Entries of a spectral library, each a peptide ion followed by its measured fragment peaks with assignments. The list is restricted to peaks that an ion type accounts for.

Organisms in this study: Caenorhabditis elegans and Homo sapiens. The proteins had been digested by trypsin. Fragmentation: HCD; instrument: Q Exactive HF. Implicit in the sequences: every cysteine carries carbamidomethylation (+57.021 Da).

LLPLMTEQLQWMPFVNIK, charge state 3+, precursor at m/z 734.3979
159.091 ... 850 = immonium W,
183.149 ... 251 = internal LP-CO,
199.180 ... 349 = a2,
200.139 ... 46 = internal NI-CO,
211.143 ... 296 = internal LP,
214.119 ... 75 = internal VN,
217.134 ... 137 = internal PF-CO,
227.175 ... 204 = b2,
228.133 ... 45 = internal NI,
230.114 ... 80 = internal EQ-CO,
242.149 ... 99 = internal QL,
245.128 ... 261 = internal PF,
258.110 ... 40 = internal EQ,
342.185 ... 85 = internal PLM,
344.196 ... 148 = internal PFV,
357.211 ... 64 = y3-NH3,
359.156 ... 67 = internal TEQ,
370.208 ... 54 = internal QLQ,
374.240 ... 225 = y3,
437.313 ... 39 = b4,
443.234 ... 77 = internal PLMT,
458.238 ... 280 = internal PFVN,
473.307 ... 176 = y4,
571.325 ... 208 = internal PFVNI,
572.275 ... 69 = internal PLMTE,
620.375 ... 90 = y5,
717.428 ... 999 = y6,
848.470 ... 198 = y7,
1034.555 ... 225 = y8,
1035.546 ... 101 = y17-H2O++,
1039.576 ... 42 = b9
Confidence: high

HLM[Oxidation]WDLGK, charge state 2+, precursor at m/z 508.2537
84.081 ... 410 = immonium K-NH3,
86.096 ... 382 = immonium L/I,
88.039 ... 22 = immonium D,
101.108 ... 38 = immonium K,
110.071 ... 999 = immonium H,
129.102 ... 360 = y1-H2O,
130.086 ... 215 = y1-NH3,
147.113 ... 261 = y1,
159.091 ... 25 = immonium W,
186.123 ... 138 = y2-H2O,
187.108 ... 30 = y2-NH3,
204.134 ... 393 = y2,
223.155 ... 384 = a2,
251.150 ... 410 = b2,
261.128 ... 29 = internal LM[Oxidation],
302.114 ... 37 = internal WD,
317.218 ... 278 = y3,
334.121 ... 33 = internal M[Oxidation]W,
334.187 ... 26 = b3-CH4SO,
380.177 ... 47 = b3-H2O,
398.185 ... 34 = b3,
432.243 ... 37 = y4,
449.148 ... 54 = internal M[Oxidation]WD,
476.257 ... 42 = precursor-CH4SO++,
562.229 ... 28 = internal LM[Oxidation]WD,
635.295 ... 90 = b5-CH4SO,
699.294 ... 100 = b5,
701.357 ... 98 = y6-CH4SO,
765.364 ... 41 = y6,
814.445 ... 55 = y7-CH4SO
Confidence: high

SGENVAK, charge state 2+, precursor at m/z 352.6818
60.044 ... 999 = a1,
72.081 ... 136 = immonium V,
84.044 ... 109 = immonium E-H2O,
84.081 ... 357 = immonium K-NH3,
87.055 ... 28 = immonium N,
101.107 ... 34 = immonium K,
102.055 ... 170 = immonium E,
117.066 ... 263 = a2,
129.102 ... 470 = y1-H2O,
130.086 ... 216 = y1-NH3,
145.060 ... 227 = b2,
147.113 ... 402 = y1,
159.076 ... 26 = internal GE-CO,
186.123 ... 57 = internal NV-CO,
187.070 ... 68 = internal GE,
200.139 ... 39 = y2-H2O,
214.117 ... 39 = internal NV,
218.150 ... 216 = y2,
244.092 ... 57 = internal EN,
301.112 ... 80 = internal GEN,
317.216 ... 49 = y3,
325.150 ... 32 = internal ENV-H2O,
343.161 ... 22 = internal ENV,
400.181 ... 21 = internal GENV,
431.262 ... 91 = y4,
542.297 ... 27 = y5-H2O,
560.301 ... 23 = y5,
617.324 ... 67 = y6
Confidence: high